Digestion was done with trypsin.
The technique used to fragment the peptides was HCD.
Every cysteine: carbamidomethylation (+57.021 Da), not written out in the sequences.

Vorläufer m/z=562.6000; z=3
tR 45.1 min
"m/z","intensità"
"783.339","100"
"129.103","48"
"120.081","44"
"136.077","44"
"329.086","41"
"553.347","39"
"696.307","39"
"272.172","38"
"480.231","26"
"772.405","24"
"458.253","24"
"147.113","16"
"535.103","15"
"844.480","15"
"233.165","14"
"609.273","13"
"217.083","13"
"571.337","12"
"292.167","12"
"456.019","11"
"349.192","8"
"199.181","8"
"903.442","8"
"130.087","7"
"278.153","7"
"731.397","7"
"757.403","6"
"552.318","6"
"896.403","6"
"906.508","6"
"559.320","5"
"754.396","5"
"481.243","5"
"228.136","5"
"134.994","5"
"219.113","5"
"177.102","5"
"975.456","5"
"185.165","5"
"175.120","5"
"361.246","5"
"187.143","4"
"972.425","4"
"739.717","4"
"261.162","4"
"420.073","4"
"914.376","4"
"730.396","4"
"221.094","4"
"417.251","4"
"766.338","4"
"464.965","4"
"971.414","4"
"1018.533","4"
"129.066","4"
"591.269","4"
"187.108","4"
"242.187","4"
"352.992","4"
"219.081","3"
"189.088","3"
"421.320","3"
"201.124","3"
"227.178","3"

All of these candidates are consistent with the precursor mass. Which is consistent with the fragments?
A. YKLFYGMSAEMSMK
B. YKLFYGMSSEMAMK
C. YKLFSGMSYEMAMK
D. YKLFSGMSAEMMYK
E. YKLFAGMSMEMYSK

Candidate B: YKLFYGMSSEMAMK.

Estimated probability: 99%
Fragment matches: y1 at 147.113; y2 at 278.153; y3 at 349.192; y4 at 480.231; y5 at 609.273; y6 at 696.307; y7 at 783.339; y8 at 914.376; b2 at 292.167; b4 at 552.318; b6 at 772.405; b7 at 903.442; y1-H2O at 129.103; y1-NH3 at 130.087; y5-H2O at 591.269; b6-H2O at 754.396; int(SE-CO) at 189.088; int(SE) at 217.083; int(MS) at 219.081; int(YG) at 221.094; int(LF-CO) at 233.165; int(KL) at 242.187; int(LF) at 261.162; int(LFYG) at 481.243; immonium F at 120.081; immonium Y at 136.077